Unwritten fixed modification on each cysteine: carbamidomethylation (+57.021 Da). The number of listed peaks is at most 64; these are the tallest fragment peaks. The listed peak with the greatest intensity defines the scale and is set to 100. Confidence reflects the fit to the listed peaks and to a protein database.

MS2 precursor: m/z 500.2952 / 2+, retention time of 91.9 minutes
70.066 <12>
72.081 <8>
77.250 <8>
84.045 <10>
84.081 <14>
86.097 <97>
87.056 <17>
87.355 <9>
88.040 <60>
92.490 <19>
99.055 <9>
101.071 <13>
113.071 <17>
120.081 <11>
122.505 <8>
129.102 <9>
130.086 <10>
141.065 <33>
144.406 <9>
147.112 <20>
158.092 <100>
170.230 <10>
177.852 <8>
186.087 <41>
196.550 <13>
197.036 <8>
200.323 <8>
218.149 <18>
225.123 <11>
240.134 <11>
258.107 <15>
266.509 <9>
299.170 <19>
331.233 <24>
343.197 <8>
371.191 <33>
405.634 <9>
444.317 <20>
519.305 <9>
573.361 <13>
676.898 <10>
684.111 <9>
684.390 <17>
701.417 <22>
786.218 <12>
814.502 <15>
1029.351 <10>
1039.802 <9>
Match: NALQELLAK, 99%
Mods: none
Chemical formula: C44H78N12O14
Calculated mass: 998.5760 Da
Precursor mass error: -0.2 ppm
Matched intensity: 60%
Bond coverage: 7 of 8
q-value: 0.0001
Protein's organism: Sparus aurata
Precursor neutral mass: 998.576 Da
Peaks accounted for:
a2: 158.092
immonium L/I: 86.097
b2: 186.087
internal LQE: 371.191
y3: 331.233
y6: 701.417
y4: 444.317
y1: 147.112
b3: 299.170
y2: 218.149
y6-NH3: 684.390
a1: 87.056
internal QE: 258.107
y7: 814.502
immonium K-NH3: 84.081
immonium Q: 101.071
y5: 573.361
y1-NH3: 130.086
immonium E-H2O: 84.045
y1-H2O: 129.102

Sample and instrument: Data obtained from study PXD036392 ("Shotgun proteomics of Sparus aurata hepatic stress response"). The sample was prepared from Sparus aurata. Liver proteins extracted in urea/thiourea/CHAPS, cleaned up, SP3 digestion with Trypsin/LysC; 500 ng peptides on nanoLC (50 cm C18 EASY-Spray) coupled to Q Exactive, positive-mode DDA top-10 HCD, label-free. Sample details: material: liver; trial: overcrowding; time: 54 days. Digest: trypsin. Source instrument: Q Exactive.